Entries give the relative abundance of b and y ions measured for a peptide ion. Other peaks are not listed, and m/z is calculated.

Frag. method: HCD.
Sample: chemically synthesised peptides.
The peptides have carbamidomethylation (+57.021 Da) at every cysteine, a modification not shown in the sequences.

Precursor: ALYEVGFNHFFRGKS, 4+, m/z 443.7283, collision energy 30
BEGIN PEAKS
(106.050,3.9) [y1]
(185.128,25.0) [b2]
(234.145,1.7) [y2]
(291.166,3.4) [y3]
(293.493,0.7) [y7^3]
(331.507,0.5) [y8^3]
(348.192,1.7) [b3]
(371.206,2.2) [y6^2]
(380.530,1.9) [y9^3]
(399.537,7.8) [y10^3]
(432.560,5.5) [y11^3]
(439.735,20.3) [y7^2]
(447.267,5.9) [y4]
(477.234,1.2) [b4]
(496.757,19.6) [y8^2]
(529.928,2.0) [y13^3]
(556.288,1.7) [b14^3]
(570.291,13.5) [y9^2]
(594.336,18.9) [y5]
(598.802,92.3) [y10^2]
(648.336,100.0) [y11^2]
(712.857,34.9) [y12^2]
(741.404,24.4) [y6]
(794.389,3.8) [y13^2]
(878.463,11.1) [y7]
(992.506,5.6) [y8]
(1139.574,0.9) [y9]
(1196.596,2.4) [y10]
END PEAKS

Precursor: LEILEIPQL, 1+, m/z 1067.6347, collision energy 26
BEGIN PEAKS
(243.134,12.4) [b2]
(260.160,2.4) [y2]
(356.218,36.1) [b3]
(357.213,100.0) [y3]
(469.302,21.9) [b4]
(470.297,14.8) [y4]
(598.345,96.0) [b5]
(599.340,1.3) [y5]
(711.429,46.3) [b6]
(808.482,0.9) [b7]
(936.540,2.8) [b8]
END PEAKS

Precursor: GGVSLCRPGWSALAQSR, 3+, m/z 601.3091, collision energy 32
BEGIN PEAKS
(115.050,0.6) [b2]
(175.119,5.4) [y1]
(214.119,6.5) [b3]
(262.151,1.3) [y2]
(287.669,0.8) [y5^2]
(301.151,4.8) [b4]
(365.687,0.5) [b7^2]
(390.210,4.0) [y3]
(414.235,0.8) [b5]
(461.247,12.0) [y4]
(535.764,1.5) [b10^2]
(536.780,1.8) [y10^2]
(574.331,11.5) [y5]
(579.280,1.4) [b11^2]
(614.831,8.3) [y11^2]
(645.368,7.8) [y6]
(671.340,1.0) [b13^2]
(694.846,50.9) [y12^2]
(730.366,2.6) [b7]
(732.400,9.6) [y7]
(751.388,33.2) [y13^2]
(794.904,100.0) [y14^2]
(827.419,0.6) [b8]
(844.438,2.8) [y15^2]
(884.441,1.0) [b9]
(918.479,1.5) [y8]
(975.501,1.9) [y9]
(1070.520,1.0) [b10]
(1072.553,7.7) [y10]
(1228.589,0.6) [b12]
END PEAKS

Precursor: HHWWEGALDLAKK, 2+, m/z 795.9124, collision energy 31
BEGIN PEAKS
(147.113,7.9) [y1]
(275.125,100.0) [b2]
(275.208,17.3) [y2]
(346.245,9.5) [y3]
(452.696,4.1) [b7^2]
(459.329,17.9) [y4]
(461.204,14.8) [b3]
(566.752,16.9) [b9^2]
(574.356,7.1) [y5]
(623.294,1.7) [b10^2]
(647.284,3.4) [b4]
(687.440,3.5) [y6]
(722.860,2.5) [b12^2]
(727.383,52.2) [y12^2]
(758.477,1.2) [y7]
(776.326,6.2) [b5]
(815.499,14.3) [y8]
(904.385,4.6) [b7]
(944.541,11.6) [y9]
(1017.469,3.5) [b8]
(1130.620,34.7) [y10]
(1132.496,14.2) [b9]
(1245.580,7.9) [b10]
(1316.700,76.6) [y11]
(1444.712,1.9) [b12]
(1453.759,4.2) [y12]
END PEAKS

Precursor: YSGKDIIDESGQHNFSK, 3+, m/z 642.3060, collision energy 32
BEGIN PEAKS
(147.113,77.1) [y1]
(234.145,55.7) [y2]
(251.103,68.1) [b2]
(316.661,29.1) [y5^2]
(380.690,8.2) [y6^2]
(381.213,32.8) [y3]
(409.201,26.5) [y7^2]
(436.219,10.0) [b4]
(446.724,17.4) [b8^2]
(452.717,100.0) [y8^2]
(495.256,69.6) [y4]
(511.245,23.1) [b9^2]
(517.239,40.8) [y9^2]
(551.246,46.8) [b5]
(574.752,55.5) [y10^2]
(631.294,56.3) [y11^2]
(632.315,96.6) [y5]
(664.330,90.0) [b6]
(687.836,28.3) [y12^2]
(745.350,74.2) [y13^2]
(760.374,28.8) [y6]
(772.852,19.5) [b14^2]
(777.414,26.8) [b7]
(817.395,65.9) [y7]
(837.908,71.6) [y15^2]
(846.387,18.0) [b15^2]
(881.424,56.9) [y16^2]
(892.441,39.2) [b8]
(904.427,64.9) [y8]
(1021.484,12.8) [b9]
(1033.470,29.2) [y9]
(1148.497,70.0) [y10]
(1261.581,26.8) [y11]
END PEAKS

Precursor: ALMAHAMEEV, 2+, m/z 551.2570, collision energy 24
BEGIN PEAKS
(118.086,48.8) [y1]
(185.128,29.5) [b2]
(247.129,16.1) [y2]
(316.169,2.1) [b3]
(358.158,6.7) [y6^2]
(376.171,5.8) [y3]
(428.196,9.2) [b8^2]
(459.196,2.4) [y8^2]
(492.717,27.9) [b9^2]
(524.265,5.3) [b5]
(578.249,1.6) [y5]
(595.302,12.7) [b6]
(715.308,3.1) [y6]
(726.343,27.5) [b7]
(786.345,10.9) [y7]
(855.385,69.1) [b8]
(917.386,47.5) [y8]
(984.428,100.0) [b9]
END PEAKS

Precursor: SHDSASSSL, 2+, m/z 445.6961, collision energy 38
BEGIN PEAKS
(110.071,79.5) [immonium H]
(132.102,100.0) [y1]
(219.134,40.6) [y2]
(225.098,74.3) [b2]
(340.125,40.5) [b3]
(427.157,29.3) [b4]
(498.194,37.1) [b5]
(585.226,14.3) [b6]
END PEAKS

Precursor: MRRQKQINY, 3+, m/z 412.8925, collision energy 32
BEGIN PEAKS
(182.081,47.4) [y1]
(222.629,3.0) [b3^2]
(350.705,22.2) [b5^2]
(397.214,6.6) [y6^2]
(414.735,45.4) [b6^2]
(471.277,24.5) [b7^2]
(528.298,100.0) [b8^2]
END PEAKS